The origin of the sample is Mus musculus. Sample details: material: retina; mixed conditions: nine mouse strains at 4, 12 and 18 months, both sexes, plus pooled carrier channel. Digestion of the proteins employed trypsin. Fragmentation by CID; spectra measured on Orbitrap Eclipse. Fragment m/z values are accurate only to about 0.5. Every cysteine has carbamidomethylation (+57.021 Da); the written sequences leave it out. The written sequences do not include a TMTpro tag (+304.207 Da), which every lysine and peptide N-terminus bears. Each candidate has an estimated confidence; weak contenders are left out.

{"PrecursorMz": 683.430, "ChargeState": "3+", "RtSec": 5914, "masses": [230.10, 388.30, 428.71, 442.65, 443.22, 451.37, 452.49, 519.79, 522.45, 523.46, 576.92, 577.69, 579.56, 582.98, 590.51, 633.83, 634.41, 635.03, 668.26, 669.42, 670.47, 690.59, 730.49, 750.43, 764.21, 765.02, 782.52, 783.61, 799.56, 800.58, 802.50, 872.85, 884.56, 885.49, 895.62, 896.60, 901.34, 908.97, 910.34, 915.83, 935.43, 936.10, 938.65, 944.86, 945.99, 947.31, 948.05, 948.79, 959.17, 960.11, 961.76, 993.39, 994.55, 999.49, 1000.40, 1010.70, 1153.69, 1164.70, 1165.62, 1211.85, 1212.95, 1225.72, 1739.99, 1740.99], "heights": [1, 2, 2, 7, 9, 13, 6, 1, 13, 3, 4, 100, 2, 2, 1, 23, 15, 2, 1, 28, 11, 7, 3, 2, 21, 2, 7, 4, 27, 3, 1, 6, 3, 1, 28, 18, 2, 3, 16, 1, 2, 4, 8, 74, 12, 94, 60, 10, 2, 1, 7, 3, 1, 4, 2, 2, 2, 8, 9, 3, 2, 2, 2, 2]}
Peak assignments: 443.22 b2++, 451.37 y1, 522.45 y2, 523.46 y2 13C, 577.69 b5++, 582.98 y8++, 633.83 b6++, 669.42 y3, 670.47 y3 13C, 690.59 b7++, 764.21 b8++, 782.52 y4, 783.61 y4 13C, 884.56 b2, 885.49 b2 13C, 895.62 y5, 896.60 y5 13C, 1153.69 b5, 1164.70 y8
ID: FKPGDLIFAK (confidence 0.99)
Modified residues: only the fixed ones | Intensity explained: 42% | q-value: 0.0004 | Observed mass: 2047.268 Da | Peptide ends: one end was not made by the enzyme | Stretches of unproven order: F1-K2, P3-D5